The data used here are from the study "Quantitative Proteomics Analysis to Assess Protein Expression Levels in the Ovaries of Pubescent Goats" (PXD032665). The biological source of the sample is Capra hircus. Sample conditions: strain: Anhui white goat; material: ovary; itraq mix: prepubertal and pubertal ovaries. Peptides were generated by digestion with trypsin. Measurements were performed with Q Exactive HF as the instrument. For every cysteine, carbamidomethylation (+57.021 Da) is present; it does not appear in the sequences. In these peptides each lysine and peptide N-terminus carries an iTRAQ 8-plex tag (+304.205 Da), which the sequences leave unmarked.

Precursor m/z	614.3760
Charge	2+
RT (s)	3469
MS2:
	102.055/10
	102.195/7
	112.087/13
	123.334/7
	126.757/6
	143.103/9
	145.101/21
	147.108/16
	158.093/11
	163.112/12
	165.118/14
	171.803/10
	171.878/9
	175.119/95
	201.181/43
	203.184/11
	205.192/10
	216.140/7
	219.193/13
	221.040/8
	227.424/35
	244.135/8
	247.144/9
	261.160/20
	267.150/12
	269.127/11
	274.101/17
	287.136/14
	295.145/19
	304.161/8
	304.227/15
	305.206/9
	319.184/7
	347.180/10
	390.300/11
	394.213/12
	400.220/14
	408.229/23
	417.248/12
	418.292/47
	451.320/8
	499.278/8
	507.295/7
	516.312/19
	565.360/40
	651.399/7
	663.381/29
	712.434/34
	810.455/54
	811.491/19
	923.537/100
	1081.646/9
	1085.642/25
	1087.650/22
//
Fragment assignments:
| m/z | ion |
|---|---|
| 175.119 | y_1 |
| 304.161 | y_2 |
| 417.248 | y_3 |
| 516.312 | y_4 |
| 663.381 | y_5 |
| 810.455 | y_6 |
| 418.292 | b_1 |
| 565.360 | b_2 |
| 712.434 | b_3 |
| 811.491 | b_4 |
| 158.093 | y_1-NH3 |
| 287.136 | y_2-NH3 |
| 400.220 | y_3-NH3 |
| 499.278 | y_4-NH3 |
| 390.300 | a_1 |
| 247.144 | FV internal |
| 267.150 | FF-CO internal |
| 295.145 | FF internal |
| 394.213 | FFV internal |
| 507.295 | FFVL internal |
| 102.055 | imm E |
| 112.087 | imm R-NH3 |
Peptide call: LFFVLER (0.90)
Mods: only the fixed ones | Chemical formula: C53[13C]7H94N13[15N]O13 | Calculated mass: 1226.7330 Da | Bonds covered: 6 of 6 | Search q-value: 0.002 | Order not fixed by the main ion series: none